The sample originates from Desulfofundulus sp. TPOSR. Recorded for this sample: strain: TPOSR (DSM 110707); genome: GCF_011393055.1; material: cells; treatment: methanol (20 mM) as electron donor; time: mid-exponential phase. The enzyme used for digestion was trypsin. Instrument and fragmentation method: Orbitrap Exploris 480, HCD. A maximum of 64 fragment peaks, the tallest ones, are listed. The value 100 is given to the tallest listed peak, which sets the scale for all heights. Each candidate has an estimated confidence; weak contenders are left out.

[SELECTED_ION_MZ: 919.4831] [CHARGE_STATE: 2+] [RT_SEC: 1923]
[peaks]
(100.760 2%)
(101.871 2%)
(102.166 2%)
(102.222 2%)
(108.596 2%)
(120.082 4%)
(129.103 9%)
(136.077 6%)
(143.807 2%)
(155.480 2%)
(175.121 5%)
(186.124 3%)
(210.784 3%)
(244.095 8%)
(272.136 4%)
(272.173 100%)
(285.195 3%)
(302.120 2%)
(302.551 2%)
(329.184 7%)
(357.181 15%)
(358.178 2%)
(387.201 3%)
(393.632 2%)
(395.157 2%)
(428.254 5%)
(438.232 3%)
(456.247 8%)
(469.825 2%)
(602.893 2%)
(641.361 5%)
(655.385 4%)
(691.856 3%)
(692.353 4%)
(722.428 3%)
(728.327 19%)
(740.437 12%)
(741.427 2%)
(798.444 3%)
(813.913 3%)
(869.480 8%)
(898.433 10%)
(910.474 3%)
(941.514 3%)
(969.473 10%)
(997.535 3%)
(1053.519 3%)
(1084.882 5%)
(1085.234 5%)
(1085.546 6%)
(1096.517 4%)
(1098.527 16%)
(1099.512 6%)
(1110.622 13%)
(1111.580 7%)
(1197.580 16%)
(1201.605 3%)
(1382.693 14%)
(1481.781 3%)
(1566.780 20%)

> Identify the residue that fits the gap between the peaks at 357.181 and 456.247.
It works out to 99.066, which fits valine (V) (residue mass 99.068).

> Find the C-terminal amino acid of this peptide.
Arginine [R].

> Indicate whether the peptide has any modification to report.
No, nothing to report.

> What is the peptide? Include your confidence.
GADLVGKVEAGIPEDDPR
Reliability: 90%
Competing matches: none found

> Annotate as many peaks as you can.
- 175.121: y1
- 186.124: int GK
- 244.095: b3
- 272.173: y2
- 285.195: int VGK
- 329.184: a4
- 357.181: b4
- 387.201: y3
- 428.254: a5
- 438.232: b5-H2O
- 456.247: b5
- 641.361: b7
- 691.856: y13 2+
- 692.353: y13 2+ M+1
- 722.428: b8-H2O
- 728.327: y6
- 740.437: b8
- 869.480: b9
- 898.433: y8
- 910.474: precursor-H2O 2+
- 969.473: y9
- 997.535: b11
- 1098.527: y10
- 1110.622: b12
- 1197.580: y11
- 1382.693: y13
- 1481.781: y14
- 1566.780: b16

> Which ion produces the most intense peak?
That peak, m/z 272.173, is y2: the last 2 residues (PR), charge 1+.

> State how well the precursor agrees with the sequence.
Since the calculated m/z is 919.4682, the error works out to +16.3 ppm.

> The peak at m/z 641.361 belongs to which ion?
At m/z 641.361: b7, corresponding to the first 7 residues (GADLVGK), charge 1+.